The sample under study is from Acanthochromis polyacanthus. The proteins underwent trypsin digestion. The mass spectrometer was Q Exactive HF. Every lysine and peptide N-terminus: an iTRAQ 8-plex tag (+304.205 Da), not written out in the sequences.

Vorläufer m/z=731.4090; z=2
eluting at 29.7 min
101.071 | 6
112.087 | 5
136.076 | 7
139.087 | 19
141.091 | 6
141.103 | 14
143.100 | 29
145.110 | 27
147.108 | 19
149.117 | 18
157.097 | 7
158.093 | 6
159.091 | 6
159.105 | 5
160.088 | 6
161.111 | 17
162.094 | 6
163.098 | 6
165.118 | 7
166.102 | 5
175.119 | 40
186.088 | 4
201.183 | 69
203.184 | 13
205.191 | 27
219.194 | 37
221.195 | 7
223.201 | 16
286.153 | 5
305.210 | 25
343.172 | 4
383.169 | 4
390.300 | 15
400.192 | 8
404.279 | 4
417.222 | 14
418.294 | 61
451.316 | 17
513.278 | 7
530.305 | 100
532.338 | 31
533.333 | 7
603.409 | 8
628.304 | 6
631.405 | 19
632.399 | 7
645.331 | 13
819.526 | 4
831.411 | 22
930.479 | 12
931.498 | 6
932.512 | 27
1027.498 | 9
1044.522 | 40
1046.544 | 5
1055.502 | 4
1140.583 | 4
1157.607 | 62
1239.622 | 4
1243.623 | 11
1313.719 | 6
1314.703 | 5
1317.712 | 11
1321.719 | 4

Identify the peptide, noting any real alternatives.
LNVWDIGGQR
Chance of being right: 99%

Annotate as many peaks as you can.
530.305 = y5, 418.294 = b1, 175.119 = y1, 1044.522 = y9, 532.338 = b2, 932.512 = b5, 305.210 = intact tag, 831.411 = y7, 631.405 = b3, 390.300 = a1, 417.222 = y4, 645.331 = y6, 930.479 = y8, 1027.498 = y9-NH3, 603.409 = a3, 400.192 = y4-NH3, 513.278 = y5-NH3, 158.093 = y1-NH3, 628.304 = y6-NH3, 159.091 = immonium W, 101.071 = immonium Q, 112.087 = immonium R-NH3, 286.153 = y2-NH3, 343.172 = y3-NH3, 186.088 = internal GQ